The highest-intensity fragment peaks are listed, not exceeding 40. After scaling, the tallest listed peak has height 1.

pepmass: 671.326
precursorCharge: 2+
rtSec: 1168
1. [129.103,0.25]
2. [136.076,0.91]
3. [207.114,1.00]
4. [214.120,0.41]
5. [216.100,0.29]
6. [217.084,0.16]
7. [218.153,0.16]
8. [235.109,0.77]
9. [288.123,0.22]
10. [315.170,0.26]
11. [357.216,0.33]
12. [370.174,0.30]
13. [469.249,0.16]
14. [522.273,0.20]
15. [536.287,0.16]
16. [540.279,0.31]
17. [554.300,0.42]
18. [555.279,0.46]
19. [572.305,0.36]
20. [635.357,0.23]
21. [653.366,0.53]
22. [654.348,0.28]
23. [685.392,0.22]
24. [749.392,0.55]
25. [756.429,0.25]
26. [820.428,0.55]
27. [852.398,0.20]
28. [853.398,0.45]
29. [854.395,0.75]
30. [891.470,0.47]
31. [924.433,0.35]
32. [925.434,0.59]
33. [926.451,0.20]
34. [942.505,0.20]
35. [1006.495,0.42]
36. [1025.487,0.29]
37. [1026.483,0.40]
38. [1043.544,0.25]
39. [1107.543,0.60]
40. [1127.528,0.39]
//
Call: YATDAAAM[+15.9949]EALAK
Estimated probability: 0.99
Bond coverage: 6 of 12
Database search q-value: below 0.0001
Protein match: Electron transfer flavoprotein subunit alpha (C3Y92_01760, A0A4P6HI49)
Location: 73-85
Precursor neutral mass: 1340.637 Da
Residues whose order the peaks leave open: Y1-A2, A7-L11, A12-K13
Annotation: a2 (207.114); imm Y (136.076); b2 (235.109); y11 (1107.543); y7 (749.392); y8 (820.428); y9 (891.470); y10 (1006.495); int AAA (214.120); y8-CH4SO (756.429); y11-CH4SO (1043.544); y1-H2O (129.103); y7-CH4SO (685.392); int ATD (288.123); y2 (218.153)

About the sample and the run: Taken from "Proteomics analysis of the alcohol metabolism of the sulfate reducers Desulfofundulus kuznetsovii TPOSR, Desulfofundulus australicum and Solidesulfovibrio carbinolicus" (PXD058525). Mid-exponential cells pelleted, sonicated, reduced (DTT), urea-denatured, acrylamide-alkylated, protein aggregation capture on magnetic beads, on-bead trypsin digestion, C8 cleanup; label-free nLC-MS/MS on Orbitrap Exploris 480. The sample: material: cells; genotype: wild type; treatment: electron donor: methanol; dose: 20 mM; medium: sulfate basal medium with cobalt and vitamin B12; time: mid-exponential phase. For digestion, trypsin was used. Run on Orbitrap Exploris 480, fragmented with HCD.